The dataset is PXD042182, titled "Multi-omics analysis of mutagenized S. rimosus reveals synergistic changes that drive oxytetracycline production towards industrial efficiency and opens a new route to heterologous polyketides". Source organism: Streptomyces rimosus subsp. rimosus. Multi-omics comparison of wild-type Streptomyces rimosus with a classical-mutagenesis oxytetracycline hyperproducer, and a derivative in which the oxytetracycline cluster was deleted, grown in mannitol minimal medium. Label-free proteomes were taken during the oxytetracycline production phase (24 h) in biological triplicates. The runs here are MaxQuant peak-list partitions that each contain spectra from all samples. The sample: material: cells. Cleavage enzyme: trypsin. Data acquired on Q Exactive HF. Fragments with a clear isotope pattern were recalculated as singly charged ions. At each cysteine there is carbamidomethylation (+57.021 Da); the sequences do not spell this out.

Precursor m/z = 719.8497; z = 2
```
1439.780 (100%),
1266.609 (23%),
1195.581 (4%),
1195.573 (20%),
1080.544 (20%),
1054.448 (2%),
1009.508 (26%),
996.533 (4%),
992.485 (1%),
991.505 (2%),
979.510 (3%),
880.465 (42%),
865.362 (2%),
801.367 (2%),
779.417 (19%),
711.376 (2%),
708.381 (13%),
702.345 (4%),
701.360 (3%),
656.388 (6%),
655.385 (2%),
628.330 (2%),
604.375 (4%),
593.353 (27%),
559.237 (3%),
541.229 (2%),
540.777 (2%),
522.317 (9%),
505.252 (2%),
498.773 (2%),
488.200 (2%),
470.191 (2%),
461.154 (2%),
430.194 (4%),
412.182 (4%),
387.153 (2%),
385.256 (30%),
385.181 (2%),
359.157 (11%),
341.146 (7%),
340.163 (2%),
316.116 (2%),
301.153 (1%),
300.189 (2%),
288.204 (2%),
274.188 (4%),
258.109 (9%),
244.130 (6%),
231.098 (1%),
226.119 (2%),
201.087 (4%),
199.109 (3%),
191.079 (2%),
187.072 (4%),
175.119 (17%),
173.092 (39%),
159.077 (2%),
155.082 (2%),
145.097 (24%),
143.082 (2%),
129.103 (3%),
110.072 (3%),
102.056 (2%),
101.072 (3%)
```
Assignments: 102.056 E immonium; 110.072 H immonium; 143.082 int(AA); 145.097 a2; 155.082 b2-H2O; 159.077 int(AD-CO); 173.092 b2; 175.119 y1; 187.072 int(AD); 201.087 int(AE); 226.119 b3-H2O; 231.098 int(ET); 244.130 b3; 258.109 int(AAD); 288.204 y2; 316.116 int(DAE); 341.146 b4-H2O; 359.157 b4; 385.256 y3; 387.153 int(ADAE); 412.182 b5-H2O; 430.194 b5; 522.317 y4; 540.777 y10++; 541.229 b6-H2O; 559.237 b6; 593.353 y5; 708.381 y6; 779.417 y7; 880.465 y8; 991.505 y9-H2O; 992.485 y9-NH3; 1009.508 y9; 1054.448 b11; 1080.544 y10; 1195.573 y11; 1266.609 y12
Best candidate: TAADAETADAHPLR
Reliability: 99%
Precursor error: +0.0 ppm | Explained intensity: 70% | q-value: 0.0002 | Protein match: 4-hydroxybenzoyl-CoA reductase subunit beta (hcrB2, A0ABY3ZBE9) | Taxon: Streptomyces rimosus | Order taken from the database: T1-A2